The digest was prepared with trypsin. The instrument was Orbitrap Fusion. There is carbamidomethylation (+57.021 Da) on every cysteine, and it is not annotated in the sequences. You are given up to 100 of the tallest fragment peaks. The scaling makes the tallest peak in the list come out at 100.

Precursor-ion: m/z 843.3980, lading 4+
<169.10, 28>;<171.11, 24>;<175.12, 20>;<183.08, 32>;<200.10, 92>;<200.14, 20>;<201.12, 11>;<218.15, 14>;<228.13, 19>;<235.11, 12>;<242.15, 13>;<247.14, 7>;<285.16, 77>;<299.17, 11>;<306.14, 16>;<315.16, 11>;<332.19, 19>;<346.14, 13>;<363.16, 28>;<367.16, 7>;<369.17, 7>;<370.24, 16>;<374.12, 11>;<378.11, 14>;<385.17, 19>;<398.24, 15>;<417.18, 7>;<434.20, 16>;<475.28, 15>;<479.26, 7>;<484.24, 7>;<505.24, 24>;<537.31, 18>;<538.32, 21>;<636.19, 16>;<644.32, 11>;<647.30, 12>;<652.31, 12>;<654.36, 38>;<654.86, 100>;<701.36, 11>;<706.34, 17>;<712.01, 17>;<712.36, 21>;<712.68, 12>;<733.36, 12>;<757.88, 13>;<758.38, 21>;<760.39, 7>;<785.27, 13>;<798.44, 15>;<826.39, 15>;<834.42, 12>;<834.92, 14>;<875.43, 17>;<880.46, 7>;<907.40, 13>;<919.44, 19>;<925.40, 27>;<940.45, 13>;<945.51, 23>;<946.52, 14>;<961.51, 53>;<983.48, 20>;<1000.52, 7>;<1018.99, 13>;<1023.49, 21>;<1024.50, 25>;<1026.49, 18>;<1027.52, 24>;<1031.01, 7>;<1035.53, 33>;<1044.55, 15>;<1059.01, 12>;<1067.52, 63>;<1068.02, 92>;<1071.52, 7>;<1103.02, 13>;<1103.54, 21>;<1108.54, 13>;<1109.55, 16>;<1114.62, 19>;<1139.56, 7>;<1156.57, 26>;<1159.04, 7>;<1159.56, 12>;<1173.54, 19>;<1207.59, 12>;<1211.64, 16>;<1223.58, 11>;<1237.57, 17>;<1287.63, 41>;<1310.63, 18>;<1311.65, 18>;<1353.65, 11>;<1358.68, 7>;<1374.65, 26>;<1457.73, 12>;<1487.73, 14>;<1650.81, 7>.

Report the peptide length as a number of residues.
The peptide is 31 residues long.

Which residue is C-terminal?
The residue is lysine (K).

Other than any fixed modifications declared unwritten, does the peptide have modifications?
Yes, the peptide bears oxidation on M22.

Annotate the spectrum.
183.08  b2-NH3+
200.10  b2+
299.17  internal GLQ
306.14  internal YAA
346.14  b3-NH3+
363.16  b3+
385.17  internal PASE
417.18  b4-NH3+
434.20  b4+
475.28  y4+
484.24  internal PASEV
505.24  b5+
647.30  internal PASEVY
652.31  b6+
712.01  y19+++
875.43  y15++
907.40  b9-H2O+
925.40  b9+
961.51  y9+
983.48  y17++
1018.99  y18++
1044.55  y10-CH4SO+
1059.01  b20-NH3++
1067.52  b20++
1068.02  b20++ iso1
1103.02  y20++
1108.54  y10+
1109.55  y10+ iso1
1223.58  y22++
1237.57  b12+
1374.65  y12+
1487.73  y13+
1650.81  y14+

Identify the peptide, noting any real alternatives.
- AQYAAFESGLQAPASEVYLHEM[+15.9949]PGGQFTNLK | 90%

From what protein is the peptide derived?
Pyruvate carboxylase (pyc, Q5LU87, Ruegeria pomeroyi), residues 811 to 841.

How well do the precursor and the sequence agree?
-10.3 ppm, based on a calculated m/z of 843.4067.

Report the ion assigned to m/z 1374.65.
That peak, m/z 1374.65, is y12+: the last 12 residues (HEMPGGQFTNLK), charge 1+.